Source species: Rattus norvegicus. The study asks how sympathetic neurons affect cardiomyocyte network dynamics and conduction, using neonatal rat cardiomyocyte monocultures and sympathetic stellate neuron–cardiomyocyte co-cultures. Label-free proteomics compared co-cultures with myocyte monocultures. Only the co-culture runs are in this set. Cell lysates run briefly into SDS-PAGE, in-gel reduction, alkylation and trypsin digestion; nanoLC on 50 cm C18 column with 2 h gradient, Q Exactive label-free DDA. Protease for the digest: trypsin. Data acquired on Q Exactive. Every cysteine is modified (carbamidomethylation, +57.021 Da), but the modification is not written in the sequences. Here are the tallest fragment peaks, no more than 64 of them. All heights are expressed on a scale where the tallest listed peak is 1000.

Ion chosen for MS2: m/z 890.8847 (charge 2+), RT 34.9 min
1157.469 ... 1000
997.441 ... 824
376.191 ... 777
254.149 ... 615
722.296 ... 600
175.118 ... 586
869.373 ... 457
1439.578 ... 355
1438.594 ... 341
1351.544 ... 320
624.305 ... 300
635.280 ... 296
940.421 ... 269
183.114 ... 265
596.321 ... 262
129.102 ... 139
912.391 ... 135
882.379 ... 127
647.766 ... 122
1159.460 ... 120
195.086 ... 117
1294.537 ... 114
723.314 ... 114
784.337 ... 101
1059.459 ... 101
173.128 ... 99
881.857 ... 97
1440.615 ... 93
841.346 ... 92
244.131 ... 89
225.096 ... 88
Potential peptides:
  VTAASGHCGAFSGSDSNR | 99%
Modifications: only the fixed ones
Formula: C70H109N25O28S
Share of listed intensity explained: 85%
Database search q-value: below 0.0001
Neutral mass: 1779.755 Da
Residues the ladder does not order: V1-A4, G13-D15, S16-N17
Peaks accounted for:
175.12  y1
376.19  y3
635.28  y6
722.30  y7
869.37  y8
940.42  y9
997.44  y10
1157.47  y11
1294.54  y12
647.77  y12^2
1351.54  y13
1438.59  y14
624.31  b7
784.34  b8
841.35  b9
912.39  b10
1059.46  b11
183.11  b2-18
254.15  b3-18
173.13  a2
882.38  precursor-17^2
195.09  internal-GH